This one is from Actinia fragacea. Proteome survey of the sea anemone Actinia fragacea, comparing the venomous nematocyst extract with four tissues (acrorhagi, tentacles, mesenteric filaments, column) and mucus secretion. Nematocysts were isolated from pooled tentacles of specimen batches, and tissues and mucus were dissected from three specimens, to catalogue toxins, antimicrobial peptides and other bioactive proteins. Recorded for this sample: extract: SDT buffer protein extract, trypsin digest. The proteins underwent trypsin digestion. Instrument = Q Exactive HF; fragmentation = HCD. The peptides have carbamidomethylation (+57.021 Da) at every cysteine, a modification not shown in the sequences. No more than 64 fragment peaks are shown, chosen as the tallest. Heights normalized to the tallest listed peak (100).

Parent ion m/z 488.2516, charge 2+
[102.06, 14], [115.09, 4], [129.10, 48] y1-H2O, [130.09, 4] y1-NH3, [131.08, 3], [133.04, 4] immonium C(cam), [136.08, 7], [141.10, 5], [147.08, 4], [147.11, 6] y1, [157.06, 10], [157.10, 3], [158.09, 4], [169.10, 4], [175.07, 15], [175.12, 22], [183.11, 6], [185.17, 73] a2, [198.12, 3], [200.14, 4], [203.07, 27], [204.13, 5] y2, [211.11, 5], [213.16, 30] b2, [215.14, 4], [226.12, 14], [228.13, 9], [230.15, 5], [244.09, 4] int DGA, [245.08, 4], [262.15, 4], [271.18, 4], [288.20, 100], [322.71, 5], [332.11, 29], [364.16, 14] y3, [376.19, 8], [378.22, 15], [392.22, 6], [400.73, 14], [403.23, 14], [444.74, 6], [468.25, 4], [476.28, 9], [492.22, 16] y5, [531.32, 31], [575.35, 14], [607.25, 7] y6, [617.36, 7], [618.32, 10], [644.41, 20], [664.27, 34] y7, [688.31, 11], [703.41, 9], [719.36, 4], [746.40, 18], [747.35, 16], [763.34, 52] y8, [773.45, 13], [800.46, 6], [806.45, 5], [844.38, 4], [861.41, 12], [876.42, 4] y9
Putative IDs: {"VIVGDGACGK": 0.99}
Modified residues: only the fixed ones | Formula: C40H70N12O14S | Monoisotopic mass: 974.4855 Da | Precursor mass error: +3.2 ppm | Bonds covered: 8 of 9 | Specificity: one end was not made by the enzyme | Order taken from the database: G6-A7